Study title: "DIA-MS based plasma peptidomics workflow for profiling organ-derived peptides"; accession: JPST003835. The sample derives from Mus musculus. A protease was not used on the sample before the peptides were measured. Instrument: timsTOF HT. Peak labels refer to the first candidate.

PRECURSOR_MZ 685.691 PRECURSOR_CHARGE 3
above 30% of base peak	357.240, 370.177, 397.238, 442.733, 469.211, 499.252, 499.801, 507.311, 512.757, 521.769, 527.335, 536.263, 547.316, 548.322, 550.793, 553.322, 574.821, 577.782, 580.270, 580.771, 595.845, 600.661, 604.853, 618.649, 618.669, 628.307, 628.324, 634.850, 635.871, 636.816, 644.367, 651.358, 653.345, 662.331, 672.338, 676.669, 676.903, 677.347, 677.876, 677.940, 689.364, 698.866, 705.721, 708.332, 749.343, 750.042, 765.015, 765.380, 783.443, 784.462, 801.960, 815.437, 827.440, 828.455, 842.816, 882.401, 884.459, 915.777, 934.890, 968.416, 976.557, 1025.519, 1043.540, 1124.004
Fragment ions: 783.443 = y7+; 827.440 = b7+; 884.459 = b8+ +G; 442.733 = b8++; 521.769 = b10++ +GT; 636.816 = b12++ +ET; 765.380 = b15++ +VGT; 512.757 = b10-H2O++; 677.347 = b13-H2O++
Match: TTHNLLFGGTETVGTTLRH
Estimated probability: 90%
Could also be: none in contention
Modifications: none
Intensity explained: 14%
Cleavages seen: 5 of 18
Protein: Cytochrome P450 2F2 (Cyp2f2, P33267)
Observed mass: 2054.051 Da